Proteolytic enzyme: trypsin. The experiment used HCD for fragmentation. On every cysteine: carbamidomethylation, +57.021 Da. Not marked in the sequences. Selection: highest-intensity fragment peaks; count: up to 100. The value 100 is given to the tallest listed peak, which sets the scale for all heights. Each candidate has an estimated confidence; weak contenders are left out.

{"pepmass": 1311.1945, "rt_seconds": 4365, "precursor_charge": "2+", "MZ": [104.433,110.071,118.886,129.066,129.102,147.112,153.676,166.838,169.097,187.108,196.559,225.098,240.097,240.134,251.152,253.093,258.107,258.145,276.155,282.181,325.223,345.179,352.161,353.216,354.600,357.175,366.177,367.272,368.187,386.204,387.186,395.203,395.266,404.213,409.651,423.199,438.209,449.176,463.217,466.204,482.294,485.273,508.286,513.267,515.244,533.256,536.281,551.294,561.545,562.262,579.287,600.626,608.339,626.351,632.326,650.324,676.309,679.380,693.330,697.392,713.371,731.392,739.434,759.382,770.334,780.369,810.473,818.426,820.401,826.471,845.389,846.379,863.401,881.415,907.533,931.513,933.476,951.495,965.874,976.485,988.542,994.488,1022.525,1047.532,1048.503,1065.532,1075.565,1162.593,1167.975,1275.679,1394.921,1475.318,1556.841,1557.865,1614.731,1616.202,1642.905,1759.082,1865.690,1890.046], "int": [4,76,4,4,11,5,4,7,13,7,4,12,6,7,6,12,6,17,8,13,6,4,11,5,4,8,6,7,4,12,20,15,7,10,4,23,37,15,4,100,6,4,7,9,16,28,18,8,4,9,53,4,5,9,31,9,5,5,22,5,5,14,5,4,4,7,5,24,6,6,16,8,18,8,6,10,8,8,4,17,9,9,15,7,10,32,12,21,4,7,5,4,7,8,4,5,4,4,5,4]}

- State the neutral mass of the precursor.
  2620.374 Da, from (m/z − 1.00728) × 2.

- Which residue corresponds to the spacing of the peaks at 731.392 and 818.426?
  The gap comes to 87.034. The residue that fits is serine (S), residue mass 87.032.

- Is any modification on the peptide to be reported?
  Modified: yes (carbamylation on the N-terminus).

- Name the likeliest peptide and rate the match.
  {"[Carbamyl]-AVDHINSTIAPALISSGLSVVEQEK": 0.99}

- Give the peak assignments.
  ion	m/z
b4	466.20
H immonium	110.07
b5	579.29
a4	438.21
b10	1065.53
y5	632.33
y4	533.26
y7	818.43
b6	693.33
b11	1162.59
y3-NH3	387.19
b8-H2O	863.40
b9-H2O	976.49
y2-H2O	258.15
y4-H2O	515.24
y6	731.39
internal IAP	282.18
internal AP	169.10
y10	1075.57
internal DH	253.09
internal DH-CO	225.10
y3-H2O	386.20
internal VDH	352.16
y1-H2O	129.10
b10-NH3	1048.50
y8	931.51
y3	404.21
b9	994.49
y2	276.16
internal VEQ	357.18
b8	881.42
a5	551.29
internal APA	240.13
y12	1275.68
b10-H2O	1047.53
internal PALI	395.27
y15	1556.84
b7	780.37
internal SV	187.11
internal PALIS	482.29
internal EQ-H2O	240.10
internal DHI	366.18
internal EQ	258.11
internal HI	251.15
y1	147.11
internal IAPA	353.22
b6-NH3	676.31
internal ISSG	345.18

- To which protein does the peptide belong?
  Gamma-enolase (ENO2, P09104), residues 65 to 89.

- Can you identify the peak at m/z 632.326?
  The annotation at m/z 632.326 is y5, which stands for the last 5 residues (VEQEK), charge 1+.

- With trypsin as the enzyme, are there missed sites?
  None were missed.